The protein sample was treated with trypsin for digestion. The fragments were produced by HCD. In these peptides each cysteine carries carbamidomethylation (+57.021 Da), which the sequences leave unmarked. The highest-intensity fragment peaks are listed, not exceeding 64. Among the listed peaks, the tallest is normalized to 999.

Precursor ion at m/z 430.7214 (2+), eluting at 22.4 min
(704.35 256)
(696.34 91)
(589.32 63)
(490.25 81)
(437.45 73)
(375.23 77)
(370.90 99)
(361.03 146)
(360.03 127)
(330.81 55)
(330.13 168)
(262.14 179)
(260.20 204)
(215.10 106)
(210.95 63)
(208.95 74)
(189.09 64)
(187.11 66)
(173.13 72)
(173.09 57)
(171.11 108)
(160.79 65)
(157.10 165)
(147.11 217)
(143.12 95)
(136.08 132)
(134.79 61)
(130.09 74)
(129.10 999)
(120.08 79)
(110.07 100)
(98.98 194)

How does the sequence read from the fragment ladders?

Given a precursor m/z of 430.7214 and a charge of 2+, the neutral mass equals 859.428 Da.

y-ion ladder, read starting at the C-terminus, from H2O plus a proton (19.018):
y1 147.11: +128.09 = K
y2 262.14: +115.03 = D
y3 375.23: +113.09 = L/I
y4 490.25: +115.02 = D
y5 589.32: +99.07 = V
y6 704.35: +115.03 = D
Delta mass, final y ion to intact peptide (MH+): 156.09 = a gap that may be R, or G + V (this step gives no order)

Together the steps give <156.09>DVDLDK, with each open stretch written as its mass. L = Leu or Ile.

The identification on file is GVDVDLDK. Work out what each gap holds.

GV weighs 156.090, for the gap of 156.09.
The whole peptide comes to 859.429 Da, against 859.428 measured.

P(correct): 0.99
Peak annotations: 147.11 -> y1, 262.14 -> y2, 375.23 -> y3, 490.25 -> y4, 589.32 -> y5, 704.35 -> y6, 157.10 -> b2, 130.09 -> y1-NH3, 129.10 -> a2, 187.11 -> internal-VD-CO, 215.10 -> internal-VD, 330.13 -> internal-DVD